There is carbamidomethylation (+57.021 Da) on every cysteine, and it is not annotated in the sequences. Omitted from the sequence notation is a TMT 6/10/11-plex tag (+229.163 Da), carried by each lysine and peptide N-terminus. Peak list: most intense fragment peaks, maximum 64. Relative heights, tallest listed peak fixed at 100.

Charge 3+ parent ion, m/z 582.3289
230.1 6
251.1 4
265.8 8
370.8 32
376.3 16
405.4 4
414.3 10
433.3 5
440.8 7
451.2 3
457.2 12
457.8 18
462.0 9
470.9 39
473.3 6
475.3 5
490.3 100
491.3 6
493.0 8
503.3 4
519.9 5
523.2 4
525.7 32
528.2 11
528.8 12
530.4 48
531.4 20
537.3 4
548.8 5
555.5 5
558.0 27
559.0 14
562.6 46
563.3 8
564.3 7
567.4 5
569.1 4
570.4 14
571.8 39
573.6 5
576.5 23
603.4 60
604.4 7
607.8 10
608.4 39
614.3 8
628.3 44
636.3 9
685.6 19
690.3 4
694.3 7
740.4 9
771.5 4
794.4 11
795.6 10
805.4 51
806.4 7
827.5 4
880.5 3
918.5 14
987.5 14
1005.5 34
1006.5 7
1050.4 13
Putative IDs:
1. ESLMDLSHLNK | almost certain, 99%
Mods: only the fixed ones; Molecular formula: C70[13C]8H131N17[15N]2O23S; Mass error: +3.1 ppm; Explained intensity: 56%; Species: Homo sapiens
Peak assignments: 376.3 = y1, 490.3 = y2, 603.4 = y3, 740.4 = y4, 370.8 = y4^2, 827.5 = y5, 414.3 = y5^2, 470.9 = y6^2, 528.2 = y7^2, 690.3 = b4, 805.4 = b5, 918.5 = b6, 1005.5 = b7, 503.3 = b7^2, 571.8 = b8^2, 628.3 = b9^2, 473.3 = y2-NH3, 462.0 = y6-H2O^2, 987.5 = b7-H2O, 685.6 = b10^2 or y10-NH3^2, 576.5 = precursor-H2O^3, 491.3 = y2 isotope, 604.4 = y3 isotope, 806.4 = b5 isotope, 1006.5 = b7 isotope

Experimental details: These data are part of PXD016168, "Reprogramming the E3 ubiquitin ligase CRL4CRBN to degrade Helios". The origin of the sample is Homo sapiens. Sample details: run type: fraction series; strain: Jurkat; material: cells; health: T-cell acute lymphoblastic leukemia cell line; time: 4 hours; tmt channels: vehicle (DMSO) x3, ALV1 1 µM, ALV2 1 µM; fraction: 5. Cleaved with trypsin. Instrument = Orbitrap Fusion Lumos; fragmentation = CID. MS2 resolution: low (0.5 m/z tolerance).